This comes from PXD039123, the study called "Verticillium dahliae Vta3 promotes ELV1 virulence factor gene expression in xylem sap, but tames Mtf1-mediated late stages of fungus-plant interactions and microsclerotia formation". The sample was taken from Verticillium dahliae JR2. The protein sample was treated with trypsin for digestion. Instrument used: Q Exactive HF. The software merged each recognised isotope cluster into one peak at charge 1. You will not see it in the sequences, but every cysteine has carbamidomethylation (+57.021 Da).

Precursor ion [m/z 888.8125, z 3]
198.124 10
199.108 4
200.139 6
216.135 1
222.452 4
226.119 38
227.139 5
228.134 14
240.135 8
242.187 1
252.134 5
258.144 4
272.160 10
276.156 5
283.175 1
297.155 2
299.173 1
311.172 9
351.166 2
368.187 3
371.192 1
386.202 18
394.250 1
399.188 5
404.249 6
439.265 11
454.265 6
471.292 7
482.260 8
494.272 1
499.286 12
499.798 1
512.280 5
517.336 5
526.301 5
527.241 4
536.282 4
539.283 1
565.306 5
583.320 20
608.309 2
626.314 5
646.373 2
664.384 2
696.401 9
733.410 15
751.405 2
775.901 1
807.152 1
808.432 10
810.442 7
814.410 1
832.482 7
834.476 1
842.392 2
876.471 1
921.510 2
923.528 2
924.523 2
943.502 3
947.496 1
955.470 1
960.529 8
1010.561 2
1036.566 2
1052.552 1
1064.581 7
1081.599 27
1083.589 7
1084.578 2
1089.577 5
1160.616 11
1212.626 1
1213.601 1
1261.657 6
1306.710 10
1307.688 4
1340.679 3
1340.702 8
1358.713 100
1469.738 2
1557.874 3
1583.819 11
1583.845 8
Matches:
1. SALNIGSKPAAAPQPTAEQVSELKEK (near certain)
Formula: C115H194N32O40 | Theoretical neutral mass: 2663.4130 Da | Intensity explained: 73% | Protein: UDP-N-acetylglucosamine diphosphorylase (BJF96_g807, A0A2J8F5S4) | Location: 6-31 | Protein's organism: Verticillium dahliae | Stretches of unproven order: S1-L3, G6-K8, P9-A11, P13-Q14, E25-K26
Fragment assignments:
276.156: y2
404.249: y3
517.336: y4
646.373: y5
733.410: y6
832.482: y7
960.529: y8
1089.577: y9
1160.616: y10
1261.657: y11
1358.713: y12
1583.819: y14
947.496: y18++
272.160: b3
386.202: b4
499.286: b5
1010.561: b11
1081.599: b12
1306.710: b14
258.144: y2-H2O
943.502: y8-NH3
536.282: y9-H2O++
1340.702: y12-H2O
1469.738: y13-NH3
368.187: b4-H2O
482.260: b5-NH3
539.283: b6-NH3
626.314: b7-NH3
921.510: b10-H2O
1064.581: b12-NH3
471.292: a5
198.124: PQ-CO internal
199.108: PT internal
200.139: LN-CO internal
216.135: SK internal
226.119: PQ internal
228.134: LN internal
240.135: PAA internal
242.187: LK internal
297.155: APQ internal
299.173: ALN internal
311.172: PAAA internal
399.188: PTAE internal